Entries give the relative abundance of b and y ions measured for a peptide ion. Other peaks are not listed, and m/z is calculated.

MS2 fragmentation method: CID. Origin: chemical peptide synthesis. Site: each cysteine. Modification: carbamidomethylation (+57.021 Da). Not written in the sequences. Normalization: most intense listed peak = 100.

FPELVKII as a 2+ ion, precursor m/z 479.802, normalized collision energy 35
406.268 ... 100 [y7++] / 714.419 ... 40 [b6] / 714.476 ... 40 [y6] / 414.255 ... 21 [b7++] / 245.128 ... 19 [b2] / 245.186 ... 19 [y2] /
827.503 ... 16 [b7] / 586.324 ... 14 [b5] / 585.433 ... 10 [y5] / 373.281 ... 10 [y3] / 374.171 ... 9 [b3] / 472.349 ... 9 [y4] /
811.529 ... 7 [y7] / 357.713 ... 4 [b6++] / 357.742 ... 4 [y6++] / 487.255 ... 3 [b4] / 236.678 ... 1 [y4++] / 293.220 ... 1 [y5++]

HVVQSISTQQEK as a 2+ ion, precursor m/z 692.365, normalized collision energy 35
1147.595 ... 100 [y10] / 720.352 ... 28 [y6] / 920.468 ... 28 [y8] / 237.135 ... 28 [b2] / 1048.527 ... 25 [y9] / 833.436 ... 11 [y7] /
664.378 ... 11 [b6] / 1246.664 ... 9 [y11] / 464.262 ... 9 [b4] / 633.320 ... 8 [y5] / 336.203 ... 8 [b3] / 1237.617 ... 6 [b11] /
551.294 ... 5 [b5] / 980.516 ... 5 [b9] / 751.410 ... 4 [b7] / 1108.575 ... 4 [b10] / 532.273 ... 3 [y4] / 404.214 ... 2 [y3] /
852.457 ... 2 [b8] / 619.312 ... 1 [b11++] / 276.155 ... 1 [y2] / 574.301 ... 1 [y10++] / 524.767 ... 1 [y9++] / 554.791 ... 1 [b10++] /
623.836 ... 1 [y11++] / 376.208 ... 1 [b7++] / 332.692 ... 1 [b6++] / 426.732 ... 1 [b8++] / 490.762 ... 1 [b9++] / 360.680 ... 1 [y6++]

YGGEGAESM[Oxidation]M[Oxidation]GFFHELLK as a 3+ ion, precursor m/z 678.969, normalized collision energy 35
814.876 ... 100 [y14++] / 907.908 ... 60 [y16++] / 936.419 ... 54 [y17++] / 750.847 ... 26 [y12++] / 751.289 ... 26 [b8] / 879.397 ... 19 [y15++] /
786.365 ... 19 [y13++] / 786.451 ... 19 [y6] / 407.156 ... 11 [b4] / 221.092 ... 7 [b2] / 278.114 ... 6 [b3] / 888.356 ... 5 [b16++] /
664.257 ... 4 [b7] / 639.382 ... 4 [y5] / 569.292 ... 4 [y9++] / 686.325 ... 3 [y11++] / 642.809 ... 3 [y10++] / 990.541 ... 3 [y8] /
260.197 ... 3 [y2] / 898.325 ... 3 [b9] / 502.324 ... 2 [y4] / 933.519 ... 2 [y7] / 373.281 ... 2 [y3] / 944.898 ... 2 [b17++] /
535.215 ... 2 [b6] / 767.292 ... 1 [b14++] / 393.729 ... 1 [y6++] / 467.263 ... 1 [y7++] / 1102.382 ... 1 [b11] / 831.814 ... 1 [b15++] /
1137.576 ... 1 [y9] / 464.178 ... 1 [b5] / 1045.360 ... 1 [b10] / 1249.450 ... 1 [b12] / 1371.644 ... 1 [y11] / 1396.518 ... 1 [b13] /
320.195 ... 1 [y5++] / 1500.686 ... 1 [y12]

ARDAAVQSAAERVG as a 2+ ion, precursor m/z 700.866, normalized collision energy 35
613.815 ... 100 [b12++] / 1058.559 ... 50 [y11] / 1070.522 ... 35 [b11] / 817.416 ... 34 [y8] / 1173.586 ... 30 [y12] / 916.485 ... 24 [y9] /
343.172 ... 24 [b3] / 331.209 ... 19 [y3] / 663.350 ... 19 [b13++] / 584.315 ... 17 [b6] / 987.522 ... 17 [y10] / 941.480 ... 16 [b10] /
870.443 ... 15 [b9] / 799.406 ... 15 [b8] / 602.326 ... 14 [y6] / 712.374 ... 13 [b7] / 689.358 ... 12 [y7] / 665.347 ... 11 [y13++] /
531.289 ... 10 [y5] / 485.247 ... 9 [b5] / 228.146 ... 7 [b2] / 414.210 ... 4 [b4] / 460.251 ... 4 [y4] / 471.244 ... 3 [b10++] /
587.297 ... 3 [y12++] / 535.765 ... 2 [b11++] / 494.265 ... 2 [y10++] / 400.206 ... 2 [b8++] / 435.725 ... 1 [b9++] / 345.182 ... 1 [y7++] /
409.212 ... 1 [y8++] / 1329.687 ... 1 [y13]

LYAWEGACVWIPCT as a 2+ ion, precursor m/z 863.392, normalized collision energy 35
1349.635 ... 100 [b11] / 377.149 ... 61 [y3] / 1236.551 ... 14 [b10] / 490.233 ... 11 [y4] / 1050.471 ... 11 [b9] / 676.312 ... 7 [y5] /
935.411 ... 7 [y7] / 791.372 ... 6 [b7] / 775.381 ... 6 [y6] / 951.403 ... 4 [b8] / 1063.470 ... 3 [y9] / 1192.513 ... 2 [y10] /
663.314 ... 2 [b5] / 280.096 ... 2 [y2] / 1378.592 ... 1 [y11] / 720.335 ... 1 [b6] / 534.271 ... 1 [b4] / 1006.448 ... 1 [y8] /
348.192 ... 1 [b3] / 1446.688 ... 1 [b12] / 277.155 ... 1 [b2] / 1449.629 ... 1 [y12] / 1606.718 ... 1 [b13]

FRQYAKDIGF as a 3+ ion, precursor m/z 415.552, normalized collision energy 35
540.285 ... 100 [b9++] / 166.086 ... 38 [y1] / 579.314 ... 21 [y5] / 333.672 ... 14 [b5++] / 666.336 ... 14 [b5] / 223.108 ... 14 [y2] /
650.351 ... 7 [y6] / 595.299 ... 7 [b4] / 325.679 ... 5 [y6++] / 304.177 ... 5 [b2] / 432.235 ... 4 [b3] / 549.291 ... 4 [y9++] /
455.233 ... 4 [b7++] / 298.153 ... 3 [b4++] / 407.211 ... 3 [y7++] / 794.431 ... 1 [b6] / 471.240 ... 1 [y8++] / 336.192 ... 1 [y3] /
216.621 ... 1 [b3++] / 451.219 ... 1 [y4] / 813.414 ... 1 [y7] / 290.160 ... 1 [y5++] / 909.458 ... 1 [b7]

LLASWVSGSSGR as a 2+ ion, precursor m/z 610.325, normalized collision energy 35
550.258 ... 100 [y6] / 649.326 ... 84 [y7] / 993.475 ... 66 [y10] / 463.226 ... 47 [y5] / 922.438 ... 42 [y9] / 670.392 ... 37 [b6] /
835.406 ... 35 [y8] / 571.324 ... 30 [b5] / 227.175 ... 21 [b2] / 757.424 ... 17 [b7] / 406.204 ... 12 [y4] / 497.241 ... 12 [y10++] /
319.172 ... 11 [y3] / 298.213 ... 10 [b3] / 385.245 ... 9 [b4] / 901.478 ... 6 [b9] / 814.446 ... 5 [b8] / 232.140 ... 4 [y2] /
988.510 ... 3 [b10] / 418.206 ... 2 [y8++] / 1106.559 ... 1 [y11] / 1045.531 ... 1 [b11] / 461.723 ... 1 [y9++] / 175.119 ... 1 [y1]

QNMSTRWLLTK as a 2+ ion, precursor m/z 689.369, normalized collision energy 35
1130.578 ... 100 [b9] / 1017.493 ... 57 [b8] / 625.340 ... 52 [y10++] / 1231.625 ... 41 [b10] / 616.316 ... 34 [b10++] / 660.408 ... 33 [y5] /
248.160 ... 32 [y2] / 1004.589 ... 29 [y8] / 361.245 ... 28 [y3] / 1135.629 ... 28 [y9] / 718.330 ... 16 [b6] / 565.792 ... 16 [b9++] /
917.557 ... 16 [y7] / 904.409 ... 14 [b7] / 568.318 ... 14 [y9++] / 1249.672 ... 14 [y10] / 474.329 ... 11 [y4] / 509.250 ... 10 [b8++] /
816.509 ... 9 [y6] / 374.149 ... 9 [b3] / 243.109 ... 7 [b2] / 562.229 ... 7 [b5] / 461.181 ... 3 [b4] / 459.282 ... 1 [y7++]